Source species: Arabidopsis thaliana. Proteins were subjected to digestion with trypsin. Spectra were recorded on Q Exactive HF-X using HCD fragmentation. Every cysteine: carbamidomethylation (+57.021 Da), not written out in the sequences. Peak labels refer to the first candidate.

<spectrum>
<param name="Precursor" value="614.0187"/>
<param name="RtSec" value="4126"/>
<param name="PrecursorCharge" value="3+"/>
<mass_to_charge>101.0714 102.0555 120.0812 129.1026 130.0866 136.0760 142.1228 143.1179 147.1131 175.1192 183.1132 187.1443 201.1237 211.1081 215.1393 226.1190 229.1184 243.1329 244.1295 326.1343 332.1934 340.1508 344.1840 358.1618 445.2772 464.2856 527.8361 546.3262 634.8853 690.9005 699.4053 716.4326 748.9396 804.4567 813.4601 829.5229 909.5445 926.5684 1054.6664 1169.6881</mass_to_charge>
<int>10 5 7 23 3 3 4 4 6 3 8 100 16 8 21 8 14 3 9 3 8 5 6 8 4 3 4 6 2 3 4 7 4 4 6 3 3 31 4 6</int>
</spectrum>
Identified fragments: 147.1131 = y1 +K, 332.1934 = y3 +GQ, 445.2772 = y4 +L, 546.3262 = y5 +T, 716.4326 = y7 +GL, 829.5229 = y8 +L, 926.5684 = y9 +P, 1054.6664 = y10 +K, 527.8361 = y10++, 1169.6881 = y11 +D, 634.8853 = y12++ +V, 699.4053 = y13++ +E, 748.9396 = y14++ +V, 813.4601 = y15++ +E, 215.1393 = b2 +TI, 344.1840 = b3 +E, 129.1026 = y1-H2O, 130.0866 = y1-NH3, 909.5445 = y9-NH3, 804.4567 = y15-H2O++, 187.1443 = a2, 201.1237 = internal EV-CO, 211.1081 = internal EV-H2O, 229.1184 = internal EV, 243.1329 = internal IE, 244.1295 = internal DK, 340.1508 = internal EVE-H2O, 358.1618 = internal EVE, 101.0714 = imm Q, 102.0555 = imm E
Leading candidate: TIEVEVDKPLGLTLGQK
Reliability: almost certain
Other contenders: none close
Error: -0.6 ppm; Intensity explained: 88%; Bond coverage: 13 of 16; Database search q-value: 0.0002; Observed mass: 1839.034 Da; Order not shown by the fragments: T1-I2, G11-L12, G15-Q16